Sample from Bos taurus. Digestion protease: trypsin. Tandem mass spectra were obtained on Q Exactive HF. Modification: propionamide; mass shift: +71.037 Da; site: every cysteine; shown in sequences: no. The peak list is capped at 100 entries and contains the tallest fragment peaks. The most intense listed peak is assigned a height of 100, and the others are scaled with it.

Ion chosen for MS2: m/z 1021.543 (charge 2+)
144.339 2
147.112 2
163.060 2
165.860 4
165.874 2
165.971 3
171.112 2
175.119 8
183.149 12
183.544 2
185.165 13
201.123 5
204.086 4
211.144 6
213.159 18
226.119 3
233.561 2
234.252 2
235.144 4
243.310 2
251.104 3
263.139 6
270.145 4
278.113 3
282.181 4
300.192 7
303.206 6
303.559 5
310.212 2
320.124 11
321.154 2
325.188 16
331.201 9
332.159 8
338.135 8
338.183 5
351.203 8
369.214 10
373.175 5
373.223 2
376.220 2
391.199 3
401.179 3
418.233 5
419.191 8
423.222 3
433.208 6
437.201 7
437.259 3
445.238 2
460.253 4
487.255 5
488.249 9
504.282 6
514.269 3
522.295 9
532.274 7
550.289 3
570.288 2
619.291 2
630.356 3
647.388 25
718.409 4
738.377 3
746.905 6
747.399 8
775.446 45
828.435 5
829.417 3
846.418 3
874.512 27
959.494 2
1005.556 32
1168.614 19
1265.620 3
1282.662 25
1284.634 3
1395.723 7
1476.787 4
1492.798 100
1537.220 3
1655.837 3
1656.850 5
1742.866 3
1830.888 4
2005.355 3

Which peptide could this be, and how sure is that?
VLSSYPINYMVGAPIVYR (99%)

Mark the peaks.
y13 1492.80 | y7 775.45 | y9 1005.56 | y8 874.51 | y5 647.39 | y11 1282.66 | y10 1168.61 | b2 213.16 | internal-PIN 325.19 | a2 185.17 | internal-PI-CO 183.15 | internal-SSY-H2O 320.12 | b4-H2O 369.21 | a5 522.30 | internal-YPIN 488.25 | y1 175.12 | internal-SSY 338.14 | b3 300.19 | b5-H2O 532.27 | internal-VY 263.14 | internal-PI 211.14 | y13 2+ 746.91 | y14 2+ 828.44 | y2 338.18 | internal-LS 201.12 | b3-H2O 282.18 | internal-VY-CO 235.14 | y11-NH3 1265.62 | internal-SY 251.10 | internal-GAP 226.12 | internal-INY 391.20 | y5-NH3 630.36 | b5 550.29 | internal-NY 278.11 | internal-PIV 310.21 | internal-PINYM 619.29 | internal-IVY 376.22 | y2-NH3 321.15

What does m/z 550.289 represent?
m/z 550.289 is due to b5, that is, the first 5 residues (VLSSY), charge 1+.